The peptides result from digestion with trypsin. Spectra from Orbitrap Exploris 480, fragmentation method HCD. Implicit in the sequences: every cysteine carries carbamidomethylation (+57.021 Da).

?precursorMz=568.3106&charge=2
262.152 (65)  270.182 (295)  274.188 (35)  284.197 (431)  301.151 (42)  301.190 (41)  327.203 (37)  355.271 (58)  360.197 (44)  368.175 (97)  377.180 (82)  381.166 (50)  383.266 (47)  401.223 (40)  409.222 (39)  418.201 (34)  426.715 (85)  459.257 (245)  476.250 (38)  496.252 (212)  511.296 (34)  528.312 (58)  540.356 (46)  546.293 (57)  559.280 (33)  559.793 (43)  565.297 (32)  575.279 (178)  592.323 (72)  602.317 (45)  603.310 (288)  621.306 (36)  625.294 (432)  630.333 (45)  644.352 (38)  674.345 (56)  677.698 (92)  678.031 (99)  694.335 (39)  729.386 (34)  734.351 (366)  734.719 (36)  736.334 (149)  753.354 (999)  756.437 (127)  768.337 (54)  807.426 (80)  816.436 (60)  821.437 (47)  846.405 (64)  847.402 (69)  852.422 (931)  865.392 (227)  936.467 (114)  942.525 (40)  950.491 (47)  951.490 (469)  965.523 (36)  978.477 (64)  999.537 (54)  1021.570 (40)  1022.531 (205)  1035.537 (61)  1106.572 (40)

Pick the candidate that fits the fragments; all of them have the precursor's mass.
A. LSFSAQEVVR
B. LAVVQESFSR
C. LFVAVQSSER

Select B (LAVVQESFSR).

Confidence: firm
Fragment assignments:
  262.15 y2
  409.22 y3
  496.25 y4
  625.29 y5
  753.35 y6
  377.18 y6²⁺
  852.42 y7
  426.72 y7²⁺
  951.49 y8
  476.25 y8²⁺
  1022.53 y9
  284.20 b3
  383.27 b4
  736.33 y6-NH3
  368.18 y6-H2O²⁺
  418.20 y7-NH3²⁺
  355.27 a4
  559.79 precursor-NH3²⁺
  270.18 AVV internal
  327.20 VVQ internal
Likely also present: AGITAQVKGDKPAVELETYGPK (4+), giving y3 301.19, y5 565.30, y7 807.43, y8 936.47, y9 1035.54, y10 1106.57